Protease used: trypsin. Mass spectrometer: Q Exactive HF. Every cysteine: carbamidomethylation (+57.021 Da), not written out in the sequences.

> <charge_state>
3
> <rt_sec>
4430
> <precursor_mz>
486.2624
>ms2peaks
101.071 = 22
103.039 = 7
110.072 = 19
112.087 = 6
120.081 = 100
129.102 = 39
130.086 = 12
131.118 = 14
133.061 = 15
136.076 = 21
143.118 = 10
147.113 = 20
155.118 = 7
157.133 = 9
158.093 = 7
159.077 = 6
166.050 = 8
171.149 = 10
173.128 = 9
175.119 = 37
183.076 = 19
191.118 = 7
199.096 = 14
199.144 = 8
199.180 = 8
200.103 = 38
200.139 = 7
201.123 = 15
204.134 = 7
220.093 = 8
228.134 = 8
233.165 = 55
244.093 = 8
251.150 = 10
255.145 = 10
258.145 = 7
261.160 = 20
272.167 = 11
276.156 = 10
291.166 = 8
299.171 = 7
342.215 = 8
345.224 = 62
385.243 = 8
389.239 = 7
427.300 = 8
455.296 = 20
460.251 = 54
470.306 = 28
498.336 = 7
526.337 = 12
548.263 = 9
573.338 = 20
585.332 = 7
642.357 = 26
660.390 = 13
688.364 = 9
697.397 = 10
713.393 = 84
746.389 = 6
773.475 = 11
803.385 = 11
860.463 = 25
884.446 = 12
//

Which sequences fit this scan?
#1 KVNLAQDDIDGIR (confidence 0.99)

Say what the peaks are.
175.119 -> y1 | 345.224 -> y3 | 460.251 -> y4 | 573.338 -> y5 | 688.364 -> y6 | 803.385 -> y7 | 342.215 -> b3 | 455.296 -> b4 | 526.337 -> b5 | 884.446 -> b8 | 158.093 -> y1-NH3 | 548.263 -> b10-NH3^2 | 427.300 -> a4 | 498.336 -> a5 | 299.171 -> int(NLA) | 101.071 -> immonium Q | 112.087 -> immonium R-NH3

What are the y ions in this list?
y1, y3, y4, y5, y6 and y7.

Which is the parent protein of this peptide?
Metalloendoproteinase 1 (P29136), residues 286 to 298; it is shared, with other genes numbering 1.